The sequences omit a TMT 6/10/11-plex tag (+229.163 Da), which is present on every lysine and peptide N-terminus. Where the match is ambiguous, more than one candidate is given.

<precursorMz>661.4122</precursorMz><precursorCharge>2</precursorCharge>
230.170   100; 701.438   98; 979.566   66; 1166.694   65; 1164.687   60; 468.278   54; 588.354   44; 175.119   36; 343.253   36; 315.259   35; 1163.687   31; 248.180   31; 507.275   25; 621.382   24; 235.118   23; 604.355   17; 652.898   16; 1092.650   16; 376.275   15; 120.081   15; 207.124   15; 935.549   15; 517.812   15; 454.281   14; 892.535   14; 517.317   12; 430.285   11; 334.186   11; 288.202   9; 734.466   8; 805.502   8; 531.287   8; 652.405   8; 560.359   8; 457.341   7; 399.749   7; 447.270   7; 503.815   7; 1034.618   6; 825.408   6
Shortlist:
#1 ISSALPHVIR, firm, 99%
PTMs: only the fixed ones; Molecular formula: C57[13C]4H105N16[15N]O15; Intensity explained: 69%; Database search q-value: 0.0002; Order not shown by the fragments: P6-H7
Peaks accounted for: 175.119 = y1; 288.202 = y2; 621.382 = y5; 734.466 = y6; 805.502 = y7; 892.535 = y8; 979.566 = y9; 343.253 = b1; 430.285 = b2; 517.317 = b3; 588.354 = b4; 701.438 = b5; 935.549 = b7; 468.278 = b7^2; 1034.618 = b8; 517.812 = b8^2; 604.355 = y5-17; 315.259 = a1; 560.359 = a4; 652.405 = prec-18^2; 652.898 = prec-17^2; 207.124 = int(PH-28); 235.118 = int(PH); 334.186 = int(PHV); 447.270 = int(LPHV); 230.170 = intact tag

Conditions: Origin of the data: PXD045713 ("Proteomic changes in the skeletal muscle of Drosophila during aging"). Organism of origin: Drosophila melanogaster. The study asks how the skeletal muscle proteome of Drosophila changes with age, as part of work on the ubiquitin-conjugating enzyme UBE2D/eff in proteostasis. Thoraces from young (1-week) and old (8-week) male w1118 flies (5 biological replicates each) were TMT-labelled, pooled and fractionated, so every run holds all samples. Conditions of this sample: run type: fraction series; strain: w1118; material: thorax (skeletal muscle), male; mixed conditions: age 1 week and 8 weeks; fraction: 5. The peptides result from digestion with trypsin. The fragmentation method was HCD, and the measurements were made on Orbitrap Fusion.